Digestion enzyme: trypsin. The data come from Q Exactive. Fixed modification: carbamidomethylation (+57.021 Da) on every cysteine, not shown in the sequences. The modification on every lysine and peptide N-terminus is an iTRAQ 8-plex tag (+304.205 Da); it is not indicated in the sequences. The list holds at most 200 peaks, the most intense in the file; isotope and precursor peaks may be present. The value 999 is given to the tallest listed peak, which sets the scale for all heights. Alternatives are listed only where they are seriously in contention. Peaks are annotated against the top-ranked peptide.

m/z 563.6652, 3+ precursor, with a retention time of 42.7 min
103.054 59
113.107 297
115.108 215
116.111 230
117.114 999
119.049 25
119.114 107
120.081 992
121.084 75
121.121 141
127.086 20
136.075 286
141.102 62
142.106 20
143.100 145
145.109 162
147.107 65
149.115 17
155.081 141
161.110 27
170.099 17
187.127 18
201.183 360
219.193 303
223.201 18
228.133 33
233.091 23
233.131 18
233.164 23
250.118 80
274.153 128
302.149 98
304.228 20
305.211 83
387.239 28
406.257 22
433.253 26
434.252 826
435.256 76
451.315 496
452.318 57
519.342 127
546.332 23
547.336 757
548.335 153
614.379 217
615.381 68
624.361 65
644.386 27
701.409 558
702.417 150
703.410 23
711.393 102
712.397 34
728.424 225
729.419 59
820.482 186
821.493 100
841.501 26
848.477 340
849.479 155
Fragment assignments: y1 +K at 451.32 | y2 +Y at 614.38 | y3 +N at 728.42 | y4 +I at 841.50 | b1 +E at 434.25 | b2 +L at 547.34 | b3 +P at 644.39 | b4 +G at 701.41 | b5 +F at 848.48 | y3-17 at 711.39 | a1 at 406.26 | a2 at 519.34 | a5 at 820.48 | internal PG-28 at 127.09 | internal PG at 155.08 | internal IN at 228.13 | internal PGF at 302.15 | imm. Y at 136.08 | intact tag at 305.21 | tag reporter at 113.11 | tag reporter at 115.11 | tag reporter at 116.11 | tag reporter at 117.11 | tag reporter at 119.11 | tag reporter at 121.12 | b1 iso1 at 435.26 | y1 iso1 at 452.32 | b2 iso1 at 548.34 | y2 iso1 at 615.38 | b4 iso1 at 702.42 | y3-17 iso1 at 712.40 | a5 iso1 at 821.49 | b5 iso1 at 849.48
Proposed peptide: ELPGFINYK
Estimated confidence: very strong
Theoretical neutral mass: 1687.9759 Da
Mass error: -1.2 ppm
Share of listed intensity explained: 72%
Bonds covered: 8 of 8
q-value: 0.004
Protein: Antiviral effector Mx3 (K9JYG6)
Residues: 411-419
Species: Ctenopharyngodon idella
Order taken from the database: none